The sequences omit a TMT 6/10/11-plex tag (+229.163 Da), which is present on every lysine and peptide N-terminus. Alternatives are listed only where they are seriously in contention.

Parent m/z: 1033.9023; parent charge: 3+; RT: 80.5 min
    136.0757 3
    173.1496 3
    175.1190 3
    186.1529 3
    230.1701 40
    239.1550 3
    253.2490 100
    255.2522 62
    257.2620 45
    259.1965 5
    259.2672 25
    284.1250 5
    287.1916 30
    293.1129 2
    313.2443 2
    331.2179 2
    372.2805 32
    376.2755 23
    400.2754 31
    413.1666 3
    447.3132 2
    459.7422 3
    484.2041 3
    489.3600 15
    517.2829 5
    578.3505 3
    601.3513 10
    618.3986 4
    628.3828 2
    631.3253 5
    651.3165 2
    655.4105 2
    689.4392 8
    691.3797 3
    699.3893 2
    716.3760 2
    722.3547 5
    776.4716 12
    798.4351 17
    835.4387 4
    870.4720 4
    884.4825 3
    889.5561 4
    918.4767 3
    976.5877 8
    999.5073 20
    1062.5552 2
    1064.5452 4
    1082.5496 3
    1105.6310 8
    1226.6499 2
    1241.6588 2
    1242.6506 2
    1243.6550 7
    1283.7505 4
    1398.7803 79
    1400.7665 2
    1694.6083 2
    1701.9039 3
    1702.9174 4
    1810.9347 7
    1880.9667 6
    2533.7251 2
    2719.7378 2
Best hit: GIPWDKQDPGEEAIESLSAELK
How sure: high
Elemental formula: C130[13C]12H226N29[15N]3O44 | Error: +3.4 ppm | Share of listed intensity explained: 54% | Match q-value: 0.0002 | Taxon: Pisum sativum | Neutral mass: 3098.685 Da
Peak annotations: cleaved tag (230.1701); a1 (259.1965); int(PGE) (284.1250); b1 (287.1916); a2 (372.2805); y1 (376.2755); b2 (400.2754); int(PGEE) (413.1666); int(PGEEA) (484.2041); y2 (489.3600); b6^2+ (578.3505); y9-17^2+ (601.3513); y3 (618.3986); y4 (689.4392); b8-17^2+ (691.3797); int(DKQD) (716.3760); y5 (776.4716); b5 (798.4351); int(PWDKQ) (884.4825); y6 (889.5561); y7 (976.5877); int(PWDKQD) (999.5073); b15^2+ (1062.5552); y8 (1105.6310); b7 (1283.7505); b8 (1398.7803); y14 (1701.9039); y14 M+1 (1702.9174); b12 (1810.9347)

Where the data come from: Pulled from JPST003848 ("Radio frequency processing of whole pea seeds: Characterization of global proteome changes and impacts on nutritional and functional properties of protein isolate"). Organism(s): Lathyrus oleraceus subsp. oleraceus. Sample conditions: material: seed protein isolate. Proteins were digested with trypsin. Recorded on Q Exactive.